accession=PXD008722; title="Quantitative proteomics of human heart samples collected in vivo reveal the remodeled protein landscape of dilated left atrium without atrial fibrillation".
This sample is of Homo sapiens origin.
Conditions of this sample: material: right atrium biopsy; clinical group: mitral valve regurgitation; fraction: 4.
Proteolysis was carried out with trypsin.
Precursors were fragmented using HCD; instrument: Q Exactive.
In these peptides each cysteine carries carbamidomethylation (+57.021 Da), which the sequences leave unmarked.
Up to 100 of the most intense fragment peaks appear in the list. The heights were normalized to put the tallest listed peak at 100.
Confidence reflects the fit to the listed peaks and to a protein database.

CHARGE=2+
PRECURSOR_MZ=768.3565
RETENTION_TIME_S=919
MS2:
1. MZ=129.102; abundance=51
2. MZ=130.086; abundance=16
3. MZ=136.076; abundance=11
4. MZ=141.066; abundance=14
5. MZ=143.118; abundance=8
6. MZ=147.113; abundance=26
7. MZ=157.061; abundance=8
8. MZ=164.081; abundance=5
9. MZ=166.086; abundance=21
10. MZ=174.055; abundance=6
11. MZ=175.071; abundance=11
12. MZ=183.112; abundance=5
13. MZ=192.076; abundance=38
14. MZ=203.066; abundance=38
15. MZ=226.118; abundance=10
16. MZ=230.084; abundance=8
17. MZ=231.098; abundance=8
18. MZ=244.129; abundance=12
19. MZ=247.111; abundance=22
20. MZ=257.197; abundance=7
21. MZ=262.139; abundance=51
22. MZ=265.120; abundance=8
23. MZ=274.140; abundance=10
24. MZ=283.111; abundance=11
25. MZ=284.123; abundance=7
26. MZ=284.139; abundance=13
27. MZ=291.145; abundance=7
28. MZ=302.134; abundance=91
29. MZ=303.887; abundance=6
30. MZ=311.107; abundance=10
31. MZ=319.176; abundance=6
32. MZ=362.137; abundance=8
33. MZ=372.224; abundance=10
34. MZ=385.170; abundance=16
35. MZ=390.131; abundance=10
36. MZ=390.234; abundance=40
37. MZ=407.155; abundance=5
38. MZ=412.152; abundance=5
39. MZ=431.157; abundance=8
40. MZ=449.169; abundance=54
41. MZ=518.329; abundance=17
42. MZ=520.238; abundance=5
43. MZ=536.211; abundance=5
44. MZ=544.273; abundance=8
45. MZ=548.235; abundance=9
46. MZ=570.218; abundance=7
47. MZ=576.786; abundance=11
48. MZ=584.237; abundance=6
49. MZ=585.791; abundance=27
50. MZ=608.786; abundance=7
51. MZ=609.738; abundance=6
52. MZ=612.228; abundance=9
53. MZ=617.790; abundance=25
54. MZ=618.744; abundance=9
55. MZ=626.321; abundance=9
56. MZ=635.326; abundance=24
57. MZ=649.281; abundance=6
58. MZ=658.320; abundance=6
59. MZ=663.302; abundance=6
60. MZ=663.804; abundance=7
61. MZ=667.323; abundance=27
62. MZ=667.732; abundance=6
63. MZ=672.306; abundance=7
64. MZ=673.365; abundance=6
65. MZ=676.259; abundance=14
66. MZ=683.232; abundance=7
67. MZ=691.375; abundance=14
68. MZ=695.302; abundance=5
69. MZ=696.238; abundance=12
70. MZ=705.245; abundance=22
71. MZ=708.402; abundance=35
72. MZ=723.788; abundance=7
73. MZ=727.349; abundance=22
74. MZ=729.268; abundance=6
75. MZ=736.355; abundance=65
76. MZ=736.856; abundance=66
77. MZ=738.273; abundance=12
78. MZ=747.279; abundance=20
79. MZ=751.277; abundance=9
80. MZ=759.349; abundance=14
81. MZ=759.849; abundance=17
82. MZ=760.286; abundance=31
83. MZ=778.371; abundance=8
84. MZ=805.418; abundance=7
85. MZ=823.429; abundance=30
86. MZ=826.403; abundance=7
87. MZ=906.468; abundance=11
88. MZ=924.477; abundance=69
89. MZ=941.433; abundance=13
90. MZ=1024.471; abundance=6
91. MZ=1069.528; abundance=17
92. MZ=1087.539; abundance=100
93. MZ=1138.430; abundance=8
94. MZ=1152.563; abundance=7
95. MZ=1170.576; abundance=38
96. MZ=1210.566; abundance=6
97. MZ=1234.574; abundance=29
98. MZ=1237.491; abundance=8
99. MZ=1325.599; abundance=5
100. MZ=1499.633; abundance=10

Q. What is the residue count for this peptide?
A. 12 residues long.

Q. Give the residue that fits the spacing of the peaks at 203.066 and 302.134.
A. The observed gap, 99.068, agrees with the residue mass of valine (V), 99.068.

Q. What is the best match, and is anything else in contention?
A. SDVM(+15.99)YTDW(+3.99)KKDK (prob. 0.90)

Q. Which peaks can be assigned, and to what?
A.
129.102,y1-H2O
130.086,y1-NH3
136.076,immonium Y
147.113,y1
175.071,a2
203.066,b2
244.129,y2-H2O
247.111,int. VM(+15.99)
257.197,int. KK
262.139,y2
265.120,int. YT
274.140,a3
283.111,int. M(+15.99)Y-CO
284.123,b3-H2O
302.134,b3
311.107,int. M(+15.99)Y
319.176,int. W(+3.99)K
362.137,int. DVM(+15.99)
372.224,y3-H2O
385.170,b4-CH4SO
390.234,y3
407.155,int. TDW(+3.99)
412.152,int. M(+15.99)YT
431.157,b4-H2O
449.169,b4
518.329,y4
544.273,y8++
548.235,b5-CH4SO
570.218,int. YTDW(+3.99)
584.237,a5
585.791,y9-CH4SO++
608.786,y9-H2O++
612.228,b5
617.790,y9++
635.326,y10-CH4SO++
649.281,b6-CH4SO
658.320,y10-H2O++
667.323,y10++
691.375,y5-NH3
695.302,b11++
708.402,y5
736.355,p-CH4SO++
736.856,p-CH4SO++ iso1
759.349,p-H2O++
759.849,p-H2O++ iso1
805.418,y6-H2O
823.429,y6
906.468,y7-H2O
924.477,y7
1069.528,y8-H2O
1087.539,y8
1170.576,y9-CH4SO
1210.566,b10-CH4SO
1234.574,y9
1325.599,b11-CH4SO

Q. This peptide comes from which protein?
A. Alpha-1-acid glycoprotein 2 (ORM2, P19652), residues 171 to 182.

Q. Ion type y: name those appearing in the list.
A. y1, y2, y3, y4, y5, y6, y7, y8, y9 and y10.

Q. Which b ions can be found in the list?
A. b2, b3, b4, b5 and b11.